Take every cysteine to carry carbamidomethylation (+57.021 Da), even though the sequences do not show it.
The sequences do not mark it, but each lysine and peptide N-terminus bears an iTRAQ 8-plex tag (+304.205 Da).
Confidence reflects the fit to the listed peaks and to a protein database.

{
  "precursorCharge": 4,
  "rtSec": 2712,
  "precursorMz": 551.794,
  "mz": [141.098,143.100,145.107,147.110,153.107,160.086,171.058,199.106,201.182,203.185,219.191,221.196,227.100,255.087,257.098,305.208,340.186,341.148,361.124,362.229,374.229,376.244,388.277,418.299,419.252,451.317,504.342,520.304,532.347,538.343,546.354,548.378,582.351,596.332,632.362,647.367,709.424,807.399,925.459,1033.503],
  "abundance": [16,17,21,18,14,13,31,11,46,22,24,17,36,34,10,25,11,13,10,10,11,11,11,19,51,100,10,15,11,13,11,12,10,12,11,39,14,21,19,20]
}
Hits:
* NLDCPELISEFMK: 99%
Elemental formula: C83[13C]14H158N22[15N]2O29S2
Explained intensity: 33%
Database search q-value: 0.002
Organism: Mus musculus
Precursor neutral mass: 2203.147 Da
Order not shown by the fragments: P5-E6, L7-F11
Ions assigned: int. PEL = 340.186 | b1 = 419.252 | y1 = 451.317 | a2 = 504.342 | b2 = 532.347 | y2 = 582.351 | b3 = 647.367 | b4 = 807.399 | b6 = 1033.503

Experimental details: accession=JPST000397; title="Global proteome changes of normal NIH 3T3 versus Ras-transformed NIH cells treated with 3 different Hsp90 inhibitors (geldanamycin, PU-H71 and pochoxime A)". Sample species: Mus musculus. Sample conditions: material: cultured fibroblast cells; time: 24 h treatment; medium: DMEM with 10% fetal bovine serum; mixed in run: normal NIH-3T3 and Ras-transformed NIH-3T3 cells treated with vehicle (DMSO), geldanamycin, PU-H71 or pochoxime A. Peptides were produced with trypsin as the protease. Tandem mass spectra were obtained on TripleTOF 5600.